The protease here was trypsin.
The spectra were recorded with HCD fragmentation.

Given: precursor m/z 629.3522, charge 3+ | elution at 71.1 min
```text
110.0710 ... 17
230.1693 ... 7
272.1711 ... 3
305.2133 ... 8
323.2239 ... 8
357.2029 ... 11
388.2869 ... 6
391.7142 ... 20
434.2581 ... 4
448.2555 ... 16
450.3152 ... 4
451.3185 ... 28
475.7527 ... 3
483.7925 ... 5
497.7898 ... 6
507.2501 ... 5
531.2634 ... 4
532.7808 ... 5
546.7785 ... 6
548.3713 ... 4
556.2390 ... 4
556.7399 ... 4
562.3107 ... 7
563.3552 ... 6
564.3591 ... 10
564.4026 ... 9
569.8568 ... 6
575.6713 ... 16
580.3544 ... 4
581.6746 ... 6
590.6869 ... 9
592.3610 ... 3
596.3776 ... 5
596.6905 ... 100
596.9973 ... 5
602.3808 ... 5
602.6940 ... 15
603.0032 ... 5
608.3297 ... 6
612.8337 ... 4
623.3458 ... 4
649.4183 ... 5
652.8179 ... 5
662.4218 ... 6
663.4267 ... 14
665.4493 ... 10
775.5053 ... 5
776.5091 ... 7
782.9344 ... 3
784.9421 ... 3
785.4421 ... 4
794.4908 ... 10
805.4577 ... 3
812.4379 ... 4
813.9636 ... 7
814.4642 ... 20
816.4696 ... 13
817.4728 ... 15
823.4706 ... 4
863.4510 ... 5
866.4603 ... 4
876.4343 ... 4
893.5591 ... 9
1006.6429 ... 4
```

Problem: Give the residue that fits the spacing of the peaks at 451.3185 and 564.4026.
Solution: Measured gap 113.0841 versus residue mass 113.0841: a match to leucine or isoleucine (L/I).

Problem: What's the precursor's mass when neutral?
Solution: (m/z − 1.00728) × 3 = 1885.035 Da.

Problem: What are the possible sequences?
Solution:
  [TMTpro]-HRDS[Phospho]IVETLK[TMTpro], 99%

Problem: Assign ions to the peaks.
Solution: 451.3185 = y1+ | 564.4026 = y2+ | 665.4493 = y3+ | 794.4908 = y4+ | 893.5591 = y5+ | 1006.6429 = y6+ | 357.2029 = b3++ | 546.7785 = b6++ | 391.7142 = b4-H3PO4++ | 448.2555 = b5-H3PO4++ | 497.7898 = b6-H3PO4++ | 562.3107 = b7-H3PO4++ | 612.8337 = b8-H3PO4++ | 652.8179 = b8-H2O++ | 596.6905 = precursor-H3PO4+++ | 623.3458 = precursor-H2O+++ | 110.0710 = imm H | 305.2133 = whole tag

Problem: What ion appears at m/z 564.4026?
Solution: The ion observed at m/z 564.4026 is y2+. It represents the last 2 residues (LK), charge 1+.